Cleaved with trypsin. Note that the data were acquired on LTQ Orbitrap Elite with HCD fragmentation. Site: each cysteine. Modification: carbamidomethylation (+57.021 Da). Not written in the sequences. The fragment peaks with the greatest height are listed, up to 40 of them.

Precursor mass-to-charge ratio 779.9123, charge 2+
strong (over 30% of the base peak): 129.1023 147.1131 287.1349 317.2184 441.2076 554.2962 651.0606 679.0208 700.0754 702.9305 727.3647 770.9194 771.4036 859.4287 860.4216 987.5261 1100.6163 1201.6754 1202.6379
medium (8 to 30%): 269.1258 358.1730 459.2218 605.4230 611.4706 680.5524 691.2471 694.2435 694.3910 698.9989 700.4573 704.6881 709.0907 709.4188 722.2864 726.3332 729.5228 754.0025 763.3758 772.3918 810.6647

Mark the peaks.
{"y1-H2O+": 129.1023, "y1+": 147.1131, "b3-H2O+": 269.1258, "b3+": 287.1349, "y3+": 317.2184, "b4+": 358.1730, "b5-H2O+": 441.2076, "b5+": 459.2218, "b6-H2O+": 554.2962, "precursor-NH3++": 771.4036, "y8+": 859.4287, "y9+": 987.5261, "y10+": 1100.6163}

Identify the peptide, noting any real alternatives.
ATNATIKNEANNGLK - 0.99

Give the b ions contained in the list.
b3, b4 and b5.